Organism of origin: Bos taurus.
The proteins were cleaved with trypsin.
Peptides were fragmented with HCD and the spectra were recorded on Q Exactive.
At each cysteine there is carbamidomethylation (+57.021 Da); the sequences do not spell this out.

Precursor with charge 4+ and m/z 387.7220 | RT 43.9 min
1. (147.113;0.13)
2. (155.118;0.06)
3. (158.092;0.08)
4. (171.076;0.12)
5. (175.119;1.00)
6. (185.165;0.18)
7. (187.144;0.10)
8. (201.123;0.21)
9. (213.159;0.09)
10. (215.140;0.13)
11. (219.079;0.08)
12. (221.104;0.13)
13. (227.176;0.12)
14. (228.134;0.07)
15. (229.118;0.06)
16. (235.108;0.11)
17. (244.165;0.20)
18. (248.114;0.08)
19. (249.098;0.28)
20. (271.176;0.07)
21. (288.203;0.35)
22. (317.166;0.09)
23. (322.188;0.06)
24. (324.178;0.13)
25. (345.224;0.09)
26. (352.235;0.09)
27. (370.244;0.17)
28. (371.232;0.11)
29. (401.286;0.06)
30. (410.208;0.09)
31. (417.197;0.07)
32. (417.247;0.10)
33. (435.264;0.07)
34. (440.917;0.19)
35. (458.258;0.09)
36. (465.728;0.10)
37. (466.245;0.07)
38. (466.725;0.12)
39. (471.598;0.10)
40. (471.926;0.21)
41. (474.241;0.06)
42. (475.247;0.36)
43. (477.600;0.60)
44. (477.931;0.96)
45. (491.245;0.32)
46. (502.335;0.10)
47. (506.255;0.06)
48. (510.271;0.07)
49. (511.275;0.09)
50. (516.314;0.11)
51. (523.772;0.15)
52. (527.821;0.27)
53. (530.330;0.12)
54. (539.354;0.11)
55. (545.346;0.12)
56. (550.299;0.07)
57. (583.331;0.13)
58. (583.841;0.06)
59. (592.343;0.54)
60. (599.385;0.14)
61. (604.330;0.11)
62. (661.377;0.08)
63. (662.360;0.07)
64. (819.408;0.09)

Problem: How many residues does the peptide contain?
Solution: 13 amino acid residues.

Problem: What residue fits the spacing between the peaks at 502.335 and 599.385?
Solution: The spacing of 97.050 matches proline (P), whose residue mass is 97.053.

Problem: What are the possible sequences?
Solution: VQHEGLREPLTLR
ID confidence: confident
Close rivals: none found

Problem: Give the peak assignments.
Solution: 175.12: y1 +R, 288.20: y2 +L, 502.34: y4 +LT, 599.39: y5 +P, 527.82: y9++, 592.34: y10++ +E, 440.92: y11+++ +H, 228.13: b2 +VQ, 475.25: b8++, 317.17: b8+++, 523.77: b9++ +P, 158.09: y1-NH3, 271.18: y2-NH3, 466.25: b8-H2O++

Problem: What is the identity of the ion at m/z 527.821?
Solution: At m/z 527.821: y9++, corresponding to the last 9 residues (GLREPLTLR), charge 2+.